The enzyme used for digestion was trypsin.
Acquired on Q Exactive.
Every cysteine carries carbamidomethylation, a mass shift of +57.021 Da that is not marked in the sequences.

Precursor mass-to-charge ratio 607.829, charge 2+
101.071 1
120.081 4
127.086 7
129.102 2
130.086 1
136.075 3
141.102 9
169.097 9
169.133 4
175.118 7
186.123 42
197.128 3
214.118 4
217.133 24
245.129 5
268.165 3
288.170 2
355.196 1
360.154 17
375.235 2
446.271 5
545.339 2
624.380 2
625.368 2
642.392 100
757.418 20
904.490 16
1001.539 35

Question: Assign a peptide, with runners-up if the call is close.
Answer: NVPFDPVASLR
Confidence: almost certain, 99%
Runners-up: none close

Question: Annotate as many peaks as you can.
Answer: 175.12 [y1+ +R] | 375.24 [y3+ +SL] | 446.27 [y4+ +A] | 545.34 [y5+ +V] | 642.39 [y6+ +P] | 757.42 [y7+ +D] | 904.49 [y8+ +F] | 1001.54 [y9+ +P] | 214.12 [b2+ +NV] | 624.38 [y6-H2O+] | 625.37 [y6-NH3+] | 186.12 [a2+] | 169.13 [internal VP-CO] | 197.13 [internal VP] | 217.13 [internal PF-CO] | 245.13 [internal PF] | 268.17 [internal PVA] | 355.20 [internal PVAS] | 360.15 [internal PFD] | 120.08 [Imm-F]

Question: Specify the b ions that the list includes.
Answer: b2.